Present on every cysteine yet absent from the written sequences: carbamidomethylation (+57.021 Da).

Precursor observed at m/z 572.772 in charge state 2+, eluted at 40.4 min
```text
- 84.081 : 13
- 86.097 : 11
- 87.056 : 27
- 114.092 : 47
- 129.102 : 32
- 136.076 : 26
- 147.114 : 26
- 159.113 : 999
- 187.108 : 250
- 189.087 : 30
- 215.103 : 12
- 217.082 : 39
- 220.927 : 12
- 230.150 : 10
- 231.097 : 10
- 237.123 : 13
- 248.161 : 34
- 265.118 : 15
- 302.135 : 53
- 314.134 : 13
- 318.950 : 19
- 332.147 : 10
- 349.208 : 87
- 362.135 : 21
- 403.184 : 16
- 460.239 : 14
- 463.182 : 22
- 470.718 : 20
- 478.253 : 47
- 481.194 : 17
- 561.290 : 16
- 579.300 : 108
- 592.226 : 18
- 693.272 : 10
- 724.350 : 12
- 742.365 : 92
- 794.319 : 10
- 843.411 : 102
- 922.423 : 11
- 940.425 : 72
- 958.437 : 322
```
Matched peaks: 159.11 a2 | 958.44 y8 | 187.11 b2 | 579.30 y5 | 843.41 y7 | 742.37 y6 | 349.21 y3 | 940.43 y8-18 | 302.14 b3 | 478.25 y4 | 217.08 internal-DT | 248.16 y2 | 129.10 y1-18 | 189.09 internal-DT-28 | 147.11 y1 | 136.08 immonium Y | 470.72 y8-18^2 | 481.19 internal-DTYT | 561.29 y5-18 | 403.18 b4 | 265.12 internal-TY | 460.24 y4-18 | 314.13 internal-TET-18 | 237.12 internal-TY-28 | 84.08 immonium K-17 | 724.35 y6-18 | 215.10 internal-VD | 231.10 internal-TE | 230.15 y2-18 | 332.15 internal-TET
Shortlist:
1. SVDTYTETTK (confidence 0.99)
Elemental formula: C48H77N11O21
Calculated mass: 1143.5295 Da
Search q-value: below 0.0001
Residues the ladder does not order: S1-V2

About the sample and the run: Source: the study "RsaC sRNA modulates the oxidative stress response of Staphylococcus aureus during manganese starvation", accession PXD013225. Origin (species): Staphylococcus aureus. The peptides result from digestion with trypsin.